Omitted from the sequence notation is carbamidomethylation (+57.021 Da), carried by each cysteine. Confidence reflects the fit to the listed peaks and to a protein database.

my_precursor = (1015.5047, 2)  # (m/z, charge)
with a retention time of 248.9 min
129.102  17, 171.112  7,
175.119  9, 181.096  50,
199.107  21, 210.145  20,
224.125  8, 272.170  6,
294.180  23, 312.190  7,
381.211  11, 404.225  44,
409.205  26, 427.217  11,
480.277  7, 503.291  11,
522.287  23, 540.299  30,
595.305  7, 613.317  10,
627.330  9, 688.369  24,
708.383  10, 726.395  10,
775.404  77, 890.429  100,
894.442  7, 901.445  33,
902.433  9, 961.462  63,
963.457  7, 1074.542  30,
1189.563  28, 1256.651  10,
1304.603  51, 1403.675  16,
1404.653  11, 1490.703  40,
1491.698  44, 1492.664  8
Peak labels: 175.119: y1, 404.225: y4, 503.291: y5, 688.369: y7, 775.404: y8, 890.429: y9, 961.462: y10, 1074.542: y11, 1189.563: y12, 1304.603: y13, 1403.675: y14, 1490.703: y15, 901.445: y18^2, 427.217: b4, 540.299: b5, 627.330: b6, 726.395: b7, 409.205: b4-18, 522.287: b5-18, 708.383: b7-18, 171.112: int. PT-28, 181.096: int. PT-18, 199.107: int. PT, 294.180: int. PTL-18, 312.190: int. PTL, 613.317: int. PTLSVD, 1491.698: y15 iso1
Possible sequences:
1) LDPTLSVDDLAN[Deamidated]SGQVGTAR, 0.99
Modifications: deamidation on N12; Bond coverage: 14 of 19; From protein: TGF-beta receptor type-2 (TGFBR2, P37173); Organism: Homo sapiens; Order not fixed by the main ion series: L1-D2, P3-T4, G14-Q15, G17-A19

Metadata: The specimen is from Homo sapiens. The enzyme used for digestion was trypsin. Fragmented using HCD.